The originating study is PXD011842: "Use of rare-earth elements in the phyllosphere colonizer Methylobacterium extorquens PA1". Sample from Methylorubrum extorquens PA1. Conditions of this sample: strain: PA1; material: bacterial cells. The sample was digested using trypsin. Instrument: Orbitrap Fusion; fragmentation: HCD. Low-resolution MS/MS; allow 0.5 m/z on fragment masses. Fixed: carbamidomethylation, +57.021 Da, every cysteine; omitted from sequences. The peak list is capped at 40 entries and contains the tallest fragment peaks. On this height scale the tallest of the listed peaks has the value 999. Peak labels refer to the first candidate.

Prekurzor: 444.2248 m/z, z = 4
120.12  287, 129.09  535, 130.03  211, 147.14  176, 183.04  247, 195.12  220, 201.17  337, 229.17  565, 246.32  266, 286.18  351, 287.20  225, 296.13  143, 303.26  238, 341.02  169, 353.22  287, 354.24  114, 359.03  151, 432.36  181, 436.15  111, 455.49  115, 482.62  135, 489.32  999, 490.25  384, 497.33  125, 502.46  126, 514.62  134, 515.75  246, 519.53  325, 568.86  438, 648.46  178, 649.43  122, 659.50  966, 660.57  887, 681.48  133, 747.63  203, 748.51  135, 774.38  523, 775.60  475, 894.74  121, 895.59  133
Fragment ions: 147.14 y1+ +K, 246.32 y2+ +V, 432.36 y4+ +GE, 519.53 y5+ +S, 648.46 y6+ +E, 747.63 y7+ +V, 894.74 y8+ +F, 514.62 b10++, 129.09 y1-H2O+, 502.46 y5-NH3+, 120.12 F immonium
Best match: ATGHADAQKFVESGEVK
P(correct): 0.99
PTMs: none; Calculated mass: 1772.8693 Da; Intensity explained: 22%; Bond coverage: 7 of 16; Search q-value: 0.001; Neutral mass: 1772.870 Da; Order not shown by the fragments: A1-K9, G14-E15